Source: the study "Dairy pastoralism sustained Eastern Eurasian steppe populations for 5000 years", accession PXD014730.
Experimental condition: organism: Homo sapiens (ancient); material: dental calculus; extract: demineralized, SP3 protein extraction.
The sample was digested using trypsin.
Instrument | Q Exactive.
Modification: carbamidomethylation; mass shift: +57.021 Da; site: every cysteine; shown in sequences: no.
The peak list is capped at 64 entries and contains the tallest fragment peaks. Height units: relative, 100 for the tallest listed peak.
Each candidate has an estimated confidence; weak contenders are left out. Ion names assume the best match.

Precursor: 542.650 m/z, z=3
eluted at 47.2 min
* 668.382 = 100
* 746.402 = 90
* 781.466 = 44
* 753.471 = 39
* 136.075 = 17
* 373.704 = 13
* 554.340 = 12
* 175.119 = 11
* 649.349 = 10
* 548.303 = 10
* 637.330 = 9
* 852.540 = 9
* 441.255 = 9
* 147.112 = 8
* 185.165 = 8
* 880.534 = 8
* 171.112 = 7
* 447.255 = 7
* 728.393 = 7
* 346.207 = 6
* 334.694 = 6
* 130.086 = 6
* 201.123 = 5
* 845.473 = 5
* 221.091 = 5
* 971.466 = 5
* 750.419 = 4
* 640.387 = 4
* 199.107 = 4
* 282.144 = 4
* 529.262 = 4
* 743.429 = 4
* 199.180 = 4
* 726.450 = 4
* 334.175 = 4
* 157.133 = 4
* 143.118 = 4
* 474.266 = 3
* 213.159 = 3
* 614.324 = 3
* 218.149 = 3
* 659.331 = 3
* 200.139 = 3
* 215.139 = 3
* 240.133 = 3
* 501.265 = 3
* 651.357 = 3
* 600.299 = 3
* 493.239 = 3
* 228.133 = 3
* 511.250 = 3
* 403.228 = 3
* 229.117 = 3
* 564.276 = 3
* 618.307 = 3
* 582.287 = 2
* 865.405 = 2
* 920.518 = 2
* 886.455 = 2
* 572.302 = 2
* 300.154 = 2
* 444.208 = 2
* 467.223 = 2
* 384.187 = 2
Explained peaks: 147.112: y1+ +K, 218.149: y2+ +A, 346.207: y4+ +GA, 447.255: y5+ +T, 548.303: y6+ +T, 649.349: y7+ +T, 746.402: y8+ +P, 373.704: y8++, 845.473: y9+ +V, 441.255: b5+, 554.340: b6+ +L, 668.382: b7+ +N, 334.694: b7++, 781.466: b8+ +I, 880.534: b9+ +V, 130.086: y1-NH3+, 200.139: y2-H2O+, 201.123: y2-NH3+, 728.393: y8-H2O+, 651.357: b7-NH3+, 640.387: a7+, 753.471: a8+, 852.540: a9+, 171.112: int. PT-CO, 185.165: int. IV-CO, 199.107: int. PT, 213.159: int. IV, 228.133: int. LN, 282.144: int. PTT-H2O, 300.154: int. PTT, 529.262: int. PTTTGA
Interpretation: ARAAALNIVPTTTGAAK (prob. 99%)
Formula: C70H124N22O22
Theoretical neutral mass: 1624.9261 Da
Intensity explained: 77%
Bond coverage: 11 of 16
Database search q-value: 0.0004